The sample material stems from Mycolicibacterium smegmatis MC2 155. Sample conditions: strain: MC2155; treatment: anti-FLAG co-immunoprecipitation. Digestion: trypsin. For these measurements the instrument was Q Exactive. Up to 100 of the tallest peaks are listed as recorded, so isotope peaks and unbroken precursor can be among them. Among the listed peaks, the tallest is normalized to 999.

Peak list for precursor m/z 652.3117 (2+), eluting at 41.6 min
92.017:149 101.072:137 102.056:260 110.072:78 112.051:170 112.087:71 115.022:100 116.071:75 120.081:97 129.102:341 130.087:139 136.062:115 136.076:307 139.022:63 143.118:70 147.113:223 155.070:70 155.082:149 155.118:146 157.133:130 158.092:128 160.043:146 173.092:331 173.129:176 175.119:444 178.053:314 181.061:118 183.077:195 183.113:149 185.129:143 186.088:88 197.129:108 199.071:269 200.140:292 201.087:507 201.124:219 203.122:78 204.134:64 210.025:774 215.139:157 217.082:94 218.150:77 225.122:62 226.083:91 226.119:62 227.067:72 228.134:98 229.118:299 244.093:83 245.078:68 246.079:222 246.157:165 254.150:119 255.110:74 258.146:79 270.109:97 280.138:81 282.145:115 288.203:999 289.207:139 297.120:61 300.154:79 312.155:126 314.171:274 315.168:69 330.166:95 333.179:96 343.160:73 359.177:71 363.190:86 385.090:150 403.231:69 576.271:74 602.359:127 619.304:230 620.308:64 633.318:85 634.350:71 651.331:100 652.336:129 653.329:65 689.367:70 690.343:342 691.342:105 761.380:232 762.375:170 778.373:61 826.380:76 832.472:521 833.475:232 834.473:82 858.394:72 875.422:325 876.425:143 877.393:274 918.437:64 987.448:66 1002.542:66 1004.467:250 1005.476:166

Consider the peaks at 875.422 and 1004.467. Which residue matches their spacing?
The residue mass of glutamate (E) is 129.043, which matches the gap of 129.045.

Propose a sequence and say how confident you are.
EAVENAASEDIR [very strong]

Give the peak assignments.
102.056: a1; 112.087: imm. R-17; 158.092: y1-17; 173.092: a2; 175.119: y1; 183.077: b2-18; 201.087: b2; 282.145: b3-18; 288.203: y2; 289.207: y2 M+1; 300.154: b3; 343.160: internal-VEN; 403.231: y3; 619.304: y5; 620.308: y5 M+1; 690.343: y6; 691.342: y6 M+1; 761.380: y7; 858.394: y8-17; 875.422: y8; 876.425: y8 M+1; 1004.467: y9; 1005.476: y9 M+1

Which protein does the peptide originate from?
Enoyl-CoA hydratase (MSMEG_5639, A0R3Y5), residues 34 to 45.

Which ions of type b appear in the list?
b2 and b3.

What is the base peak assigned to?
The peak at m/z 288.203 belongs to y2, i.e. the last 2 residues (IR), charge 1+.